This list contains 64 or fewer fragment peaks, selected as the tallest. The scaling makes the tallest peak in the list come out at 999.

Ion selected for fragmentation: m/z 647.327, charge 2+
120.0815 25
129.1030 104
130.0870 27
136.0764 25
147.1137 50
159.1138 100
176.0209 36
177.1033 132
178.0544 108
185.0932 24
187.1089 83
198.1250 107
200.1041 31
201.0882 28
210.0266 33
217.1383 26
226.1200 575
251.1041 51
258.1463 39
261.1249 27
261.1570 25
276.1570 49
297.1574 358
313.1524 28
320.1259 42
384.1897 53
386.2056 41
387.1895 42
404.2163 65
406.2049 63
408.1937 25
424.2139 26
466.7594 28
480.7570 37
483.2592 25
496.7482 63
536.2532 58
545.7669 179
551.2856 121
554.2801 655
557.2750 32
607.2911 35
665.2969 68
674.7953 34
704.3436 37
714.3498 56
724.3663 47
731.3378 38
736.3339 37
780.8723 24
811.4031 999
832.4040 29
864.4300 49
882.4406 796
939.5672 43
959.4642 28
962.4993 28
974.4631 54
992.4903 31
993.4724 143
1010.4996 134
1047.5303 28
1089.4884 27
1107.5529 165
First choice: VSPQAPYFQEK (99%)
PTMs: none
Monoisotopic mass: 1292.6401 Da
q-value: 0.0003
Observed mass: 1292.639 Da
Stretches of unproven order: V1-S2
Identified fragments: y1 at 147.11, y2 at 276.16, y3 at 404.22, y4 at 551.29, y5 at 714.35, y6 at 811.40, y6(2+) at 406.20, y7 at 882.44, y8 at 1010.50, y9 at 1107.55, y9(2+) at 554.28, b2 at 187.11, b5 at 483.26, y1-H2O at 129.10, y1-NH3 at 130.09, y2-H2O at 258.15, y3-H2O at 386.21, y3-NH3 at 387.19, y7-H2O at 864.43, y8-H2O at 992.49, y8-NH3 at 993.47, y8-H2O(2+) at 496.75, y9-NH3(2+) at 545.77, a2 at 159.11, internal SP at 185.09, internal PQ-CO at 198.13, internal QA at 200.10, internal PQ at 226.12, internal PY at 261.12, internal PQA at 297.16, internal SPQ at 313.15, internal SPQA at 384.19, internal PYF at 408.19, internal PYFQ at 536.25, internal PQAPY at 557.28, internal PYFQE at 665.30, internal PQAPYF at 704.34, Imm-F at 120.08, Imm-Y at 136.08

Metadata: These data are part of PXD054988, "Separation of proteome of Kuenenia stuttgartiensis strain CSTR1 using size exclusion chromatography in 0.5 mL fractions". The sample material stems from Candidatus Kuenenia stuttgartensis. Sample conditions: run type: fraction series; strain: CSTR1; material: cell extract; extract: size exclusion fraction F4 (0.5 mL); fraction: F4. Peptides were produced with trypsin as the protease. Fragmentation: HCD; instrument: Orbitrap Fusion.